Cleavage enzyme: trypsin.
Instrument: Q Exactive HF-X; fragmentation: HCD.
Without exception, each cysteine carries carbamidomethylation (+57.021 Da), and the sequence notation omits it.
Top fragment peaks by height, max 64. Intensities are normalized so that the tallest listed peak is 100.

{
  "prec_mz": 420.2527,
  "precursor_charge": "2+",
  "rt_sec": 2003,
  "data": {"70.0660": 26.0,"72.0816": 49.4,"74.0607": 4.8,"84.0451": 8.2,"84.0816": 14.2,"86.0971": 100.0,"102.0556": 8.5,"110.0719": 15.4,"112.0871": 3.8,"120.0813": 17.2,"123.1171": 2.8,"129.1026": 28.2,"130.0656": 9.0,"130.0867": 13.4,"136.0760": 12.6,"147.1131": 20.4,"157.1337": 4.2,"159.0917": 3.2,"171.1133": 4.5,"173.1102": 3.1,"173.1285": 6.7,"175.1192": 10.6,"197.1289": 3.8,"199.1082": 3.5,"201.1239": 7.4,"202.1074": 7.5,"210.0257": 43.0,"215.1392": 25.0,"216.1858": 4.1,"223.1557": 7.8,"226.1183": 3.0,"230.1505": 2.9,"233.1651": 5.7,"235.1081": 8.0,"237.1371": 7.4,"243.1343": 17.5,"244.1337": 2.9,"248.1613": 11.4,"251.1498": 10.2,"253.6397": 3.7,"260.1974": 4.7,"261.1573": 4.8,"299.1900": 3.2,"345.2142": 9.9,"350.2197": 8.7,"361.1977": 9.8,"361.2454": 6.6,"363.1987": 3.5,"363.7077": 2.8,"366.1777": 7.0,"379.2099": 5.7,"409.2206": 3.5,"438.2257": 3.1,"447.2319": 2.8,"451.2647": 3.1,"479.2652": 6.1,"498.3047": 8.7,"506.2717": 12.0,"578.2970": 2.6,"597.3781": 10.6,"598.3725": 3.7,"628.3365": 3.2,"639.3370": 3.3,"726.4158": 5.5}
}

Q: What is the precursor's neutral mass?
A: That works out to 838.491 Da: (m/z − 1.00728) × 2.

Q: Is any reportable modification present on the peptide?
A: The answer is no.

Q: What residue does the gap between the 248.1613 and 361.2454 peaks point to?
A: A gap of 113.0841 fits leucine or isoleucine (L/I), residue mass 113.0841.

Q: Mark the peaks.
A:
147.1131 → y1 +K
248.1613 → y2 +T
361.2454 → y3 +I
498.3047 → y4 +H
597.3781 → y5 +V
299.1900 → y5^2+
726.4158 → y6 +E
363.7077 → y6^2+
243.1343 → b2 +LE
479.2652 → b4 +VH
129.1026 → y1-H2O
130.0867 → y1-NH3
230.1505 → y2-H2O
215.1392 → a2
451.2647 → a4
223.1557 → int HI-CO
237.1371 → int VH
251.1498 → int HI
350.2197 → int VHI
366.1777 → int EVH
72.0816 → imm(V)
74.0607 → imm(T)
84.0451 → imm(E-H2O)
84.0816 → imm(K-NH3)
86.0971 → imm(L/I)
102.0556 → imm(E)
110.0719 → imm(H)

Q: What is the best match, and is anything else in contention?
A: LEVHITK
Confidence: 0.99

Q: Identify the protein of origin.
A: Heat shock protein 40 (Hsp, D7FQK4), residues 237 to 243.

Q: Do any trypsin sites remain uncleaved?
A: No.